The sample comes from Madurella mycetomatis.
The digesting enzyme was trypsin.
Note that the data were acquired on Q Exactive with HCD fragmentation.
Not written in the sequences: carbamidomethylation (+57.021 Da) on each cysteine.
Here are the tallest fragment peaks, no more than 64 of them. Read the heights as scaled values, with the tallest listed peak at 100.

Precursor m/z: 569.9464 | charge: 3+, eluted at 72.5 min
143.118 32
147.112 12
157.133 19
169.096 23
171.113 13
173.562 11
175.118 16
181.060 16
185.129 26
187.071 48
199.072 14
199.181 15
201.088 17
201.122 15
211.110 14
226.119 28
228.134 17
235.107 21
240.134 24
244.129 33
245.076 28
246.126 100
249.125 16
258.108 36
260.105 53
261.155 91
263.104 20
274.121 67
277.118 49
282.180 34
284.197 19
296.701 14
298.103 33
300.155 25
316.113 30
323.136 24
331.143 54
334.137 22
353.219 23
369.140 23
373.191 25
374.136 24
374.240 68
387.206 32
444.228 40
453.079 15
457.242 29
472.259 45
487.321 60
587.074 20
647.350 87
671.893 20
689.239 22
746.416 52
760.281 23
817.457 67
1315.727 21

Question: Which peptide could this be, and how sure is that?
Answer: EDFEGEALAVCILNK
Chance of being right: 0.99

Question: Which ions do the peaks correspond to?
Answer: 147.112 (y1) | 244.129 (y2-NH3) | 245.076 (b2) | 258.108 (internal-GEA) | 261.155 (y2) | 284.197 (internal-LAV) | 298.103 (internal-EGE-H2O) | 316.113 (internal-EGE) | 331.143 (internal-AVC) | 334.137 (internal-FEG) | 373.191 (internal-VCI) | 374.136 (b3-H2O) | 374.240 (y3) | 387.206 (internal-CIL) | 444.228 (internal-LAVC) | 487.321 (y4) | 647.350 (y5) | 689.239 (b6-H2O) | 746.416 (y6) | 760.281 (b7-H2O) | 817.457 (y7)